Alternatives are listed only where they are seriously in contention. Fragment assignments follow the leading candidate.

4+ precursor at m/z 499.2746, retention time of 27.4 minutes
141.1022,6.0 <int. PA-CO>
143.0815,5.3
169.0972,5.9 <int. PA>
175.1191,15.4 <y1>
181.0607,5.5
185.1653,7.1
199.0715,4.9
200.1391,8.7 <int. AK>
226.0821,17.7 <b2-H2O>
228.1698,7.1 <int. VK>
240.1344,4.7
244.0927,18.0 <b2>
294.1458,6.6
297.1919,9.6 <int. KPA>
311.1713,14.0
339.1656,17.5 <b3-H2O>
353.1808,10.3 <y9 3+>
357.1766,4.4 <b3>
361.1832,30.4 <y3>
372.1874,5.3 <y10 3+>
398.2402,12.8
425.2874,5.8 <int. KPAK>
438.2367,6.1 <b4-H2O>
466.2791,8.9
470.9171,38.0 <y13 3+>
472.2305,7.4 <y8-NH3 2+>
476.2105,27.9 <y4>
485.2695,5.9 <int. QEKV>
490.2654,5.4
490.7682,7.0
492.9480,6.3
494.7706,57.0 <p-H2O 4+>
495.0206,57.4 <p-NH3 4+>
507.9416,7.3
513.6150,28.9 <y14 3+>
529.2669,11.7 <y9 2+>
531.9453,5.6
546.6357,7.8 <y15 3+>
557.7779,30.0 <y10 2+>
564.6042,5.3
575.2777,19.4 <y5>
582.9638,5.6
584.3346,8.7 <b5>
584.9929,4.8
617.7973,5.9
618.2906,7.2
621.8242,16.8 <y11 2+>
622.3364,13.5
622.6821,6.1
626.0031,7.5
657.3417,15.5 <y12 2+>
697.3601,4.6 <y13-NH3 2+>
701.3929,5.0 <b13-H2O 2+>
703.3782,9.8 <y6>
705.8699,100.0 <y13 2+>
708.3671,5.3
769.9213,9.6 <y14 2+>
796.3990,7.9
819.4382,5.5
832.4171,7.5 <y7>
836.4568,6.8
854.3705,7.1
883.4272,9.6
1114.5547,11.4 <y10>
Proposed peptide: ENIVKPAKGPQEKVDGER, 99%
PTMs: none | Formula: C85H144N26O29 | Calculated monoisotopic mass: 1993.0593 Da | Backbone bonds with an ion: 14 of 17 | Protein: E3 ubiquitin-protein ligase RBBP6 (RBBP6, Q7Z6E9) | Organism: Homo sapiens | Precursor neutral mass: 1993.069 Da | Stretches of unproven order: E1-N2, P10-Q11, G16-E17

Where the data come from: organism=Homo sapiens. Conditions of this sample: strain: HEK293T; material: cells. Proteins were digested with trypsin. The technique used to fragment the peptides was HCD.